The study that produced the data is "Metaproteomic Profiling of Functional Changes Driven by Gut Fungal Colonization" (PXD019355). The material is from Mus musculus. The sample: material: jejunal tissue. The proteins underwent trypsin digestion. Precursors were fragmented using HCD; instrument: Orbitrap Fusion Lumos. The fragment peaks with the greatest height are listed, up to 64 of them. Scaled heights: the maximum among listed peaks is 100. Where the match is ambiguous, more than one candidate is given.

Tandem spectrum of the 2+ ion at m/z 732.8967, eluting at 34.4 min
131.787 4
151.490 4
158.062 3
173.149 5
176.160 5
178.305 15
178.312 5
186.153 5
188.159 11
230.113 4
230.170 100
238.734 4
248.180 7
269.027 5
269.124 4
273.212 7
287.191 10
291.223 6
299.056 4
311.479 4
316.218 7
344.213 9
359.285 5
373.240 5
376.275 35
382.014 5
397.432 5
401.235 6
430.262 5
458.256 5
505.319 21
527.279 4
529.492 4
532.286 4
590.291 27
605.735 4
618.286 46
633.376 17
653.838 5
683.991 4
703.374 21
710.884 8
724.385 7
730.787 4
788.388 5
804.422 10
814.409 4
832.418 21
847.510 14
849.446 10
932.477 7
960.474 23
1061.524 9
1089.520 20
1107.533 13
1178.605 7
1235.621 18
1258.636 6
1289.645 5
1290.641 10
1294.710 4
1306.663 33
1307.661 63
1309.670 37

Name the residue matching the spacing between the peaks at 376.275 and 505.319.
It works out to 129.044, which fits glutamate (E) (residue mass 129.043).

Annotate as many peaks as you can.
y1+ +K[TMT6plex] at 376.275; y2+ +E at 505.319; y3+ +Q at 633.376; y5+ +LT at 847.510; y9+ at 1178.605; b1+ +[TMT6plex]-G at 287.191; b2+ +G at 344.213; b3+ +G at 401.235; b4+ +G at 458.256; b5+ +C[Carbamidomethyl] at 618.286; b7+ +LT at 832.418; b8+ +Q at 960.474; b9+ +E at 1089.520; b7-H2O+ at 814.409; a2+ at 316.218; a3+ at 373.240; a4+ at 430.262; a5+ at 590.291; a7+ at 804.422; a8+ at 932.477; a9+ at 1061.524; precursor-NH3++ at 724.385; cleaved tag at 230.170

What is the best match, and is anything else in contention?
[TMT6plex]-GGGGC[Carbamidomethyl]LTQEK[TMT6plex]
Probability correct: 0.99

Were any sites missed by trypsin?
None.

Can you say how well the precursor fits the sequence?
Taking 732.8977 as the calculated m/z, the error equals -1.3 ppm.

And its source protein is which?
Ribose-5-phosphate isomerase (Rpia, P47968), residues 167 to 176.